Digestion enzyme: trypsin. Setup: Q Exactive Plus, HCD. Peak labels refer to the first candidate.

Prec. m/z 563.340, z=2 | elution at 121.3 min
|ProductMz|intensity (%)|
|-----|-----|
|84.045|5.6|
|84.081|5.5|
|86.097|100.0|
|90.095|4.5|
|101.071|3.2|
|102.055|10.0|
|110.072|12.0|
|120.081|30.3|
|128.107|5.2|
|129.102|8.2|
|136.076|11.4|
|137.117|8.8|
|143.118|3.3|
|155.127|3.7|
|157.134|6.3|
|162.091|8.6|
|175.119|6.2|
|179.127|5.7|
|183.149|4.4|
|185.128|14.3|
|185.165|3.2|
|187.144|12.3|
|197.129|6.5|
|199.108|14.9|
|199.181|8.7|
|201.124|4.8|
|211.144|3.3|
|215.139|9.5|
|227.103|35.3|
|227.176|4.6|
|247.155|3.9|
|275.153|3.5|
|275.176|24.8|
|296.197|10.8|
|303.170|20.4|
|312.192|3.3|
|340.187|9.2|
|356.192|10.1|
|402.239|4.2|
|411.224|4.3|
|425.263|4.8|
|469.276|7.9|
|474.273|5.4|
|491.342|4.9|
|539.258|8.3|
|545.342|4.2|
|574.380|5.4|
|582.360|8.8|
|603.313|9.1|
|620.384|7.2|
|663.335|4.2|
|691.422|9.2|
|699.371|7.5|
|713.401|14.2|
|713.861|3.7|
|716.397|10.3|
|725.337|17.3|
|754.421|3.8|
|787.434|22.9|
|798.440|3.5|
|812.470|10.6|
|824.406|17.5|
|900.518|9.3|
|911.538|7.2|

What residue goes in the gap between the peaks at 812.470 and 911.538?
Gap of 99.068 observed, consistent with residue mass 99.068 for valine (V).

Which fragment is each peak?
185.128	y1 +R[Label:13C(6)15N(4)]
356.192	y4 +GGG
469.276	y5 +L
582.360	y6 +L
713.401	y7 +M
812.470	y8 +V
911.538	y9 +V
215.139	b2 +LT
197.129	b2-H2O
296.197	b3-H2O
187.144	a2
86.097	Imm-L/I

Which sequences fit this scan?
1. LTVVMLLGGGR[Label:13C(6)15N(4)] - 99%